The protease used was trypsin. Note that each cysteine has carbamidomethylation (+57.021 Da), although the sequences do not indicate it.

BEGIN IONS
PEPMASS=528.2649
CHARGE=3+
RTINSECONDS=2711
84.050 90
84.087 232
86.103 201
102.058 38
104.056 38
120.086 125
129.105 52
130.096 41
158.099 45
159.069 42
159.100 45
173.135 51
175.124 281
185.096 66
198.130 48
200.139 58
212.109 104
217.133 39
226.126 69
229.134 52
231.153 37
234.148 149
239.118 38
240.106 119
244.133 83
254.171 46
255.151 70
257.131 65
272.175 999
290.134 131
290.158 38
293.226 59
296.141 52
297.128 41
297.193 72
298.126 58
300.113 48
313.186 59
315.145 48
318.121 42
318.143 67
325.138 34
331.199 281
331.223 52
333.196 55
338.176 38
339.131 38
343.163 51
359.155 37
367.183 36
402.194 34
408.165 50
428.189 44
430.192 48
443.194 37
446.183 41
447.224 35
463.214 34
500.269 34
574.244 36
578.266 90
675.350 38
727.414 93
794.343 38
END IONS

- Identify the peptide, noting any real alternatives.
  MWQQQGPGGIIDPR (confidence 99%)

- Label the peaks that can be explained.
  * 104.056 = immonium M
* 175.124 = y1+
* 185.096 = y3-H2O++
* 255.151 = y2-NH3+
* 272.175 = y2+
* 290.134 = a2+
* 300.113 = b2-H2O+
* 318.121 = b2+
* 428.189 = b3-H2O+
* 446.183 = b3+
* 500.269 = y4+
* 574.244 = b4+
* 727.414 = y7+

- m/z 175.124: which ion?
  The peak at m/z 175.124 belongs to y1+, i.e. the last residue (R), charge 1+.

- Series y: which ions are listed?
  y1, y2, y4 and y7.

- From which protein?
  Outer membrane protein (jhp_0438, Q9ZLY7, Helicobacter pylori), residues 130 to 143.